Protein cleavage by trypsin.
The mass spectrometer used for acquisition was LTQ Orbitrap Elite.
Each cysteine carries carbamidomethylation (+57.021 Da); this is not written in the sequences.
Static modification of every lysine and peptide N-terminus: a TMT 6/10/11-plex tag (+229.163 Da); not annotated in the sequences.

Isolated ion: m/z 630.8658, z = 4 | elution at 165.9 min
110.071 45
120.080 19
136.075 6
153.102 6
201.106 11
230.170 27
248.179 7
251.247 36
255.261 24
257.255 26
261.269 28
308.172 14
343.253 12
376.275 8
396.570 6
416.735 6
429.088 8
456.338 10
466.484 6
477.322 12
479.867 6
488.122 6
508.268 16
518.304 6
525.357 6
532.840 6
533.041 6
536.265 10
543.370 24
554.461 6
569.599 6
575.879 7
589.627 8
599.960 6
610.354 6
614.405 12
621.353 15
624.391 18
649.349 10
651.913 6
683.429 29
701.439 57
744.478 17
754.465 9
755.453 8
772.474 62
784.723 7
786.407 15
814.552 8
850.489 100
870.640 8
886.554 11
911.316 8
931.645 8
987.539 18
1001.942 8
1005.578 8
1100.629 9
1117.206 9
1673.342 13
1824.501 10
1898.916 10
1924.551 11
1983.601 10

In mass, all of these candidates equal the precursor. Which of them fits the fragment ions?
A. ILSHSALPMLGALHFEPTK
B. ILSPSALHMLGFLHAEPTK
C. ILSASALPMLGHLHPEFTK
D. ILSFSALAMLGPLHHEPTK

Candidate C, ILSASALPMLGHLHPEFTK. How many b and y ions match? 8 for A, 5 for B, 12 for C and 6 for D.

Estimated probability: 99%
Labelled peaks:
376.275  y1
477.322  y2
624.391  y3
850.489  y5
987.539  y6
1100.629  y7
343.253  b1
456.338  b2
543.370  b3
614.405  b4
701.439  b5
772.474  b6
525.357  b3-H2O
683.429  b5-H2O
754.465  b6-H2O
744.478  a6
308.172  int(LGH)
536.265  int(PMLGH)
649.349  int(PMLGHL)
110.071  imm H
120.080  imm F
230.170  tag ion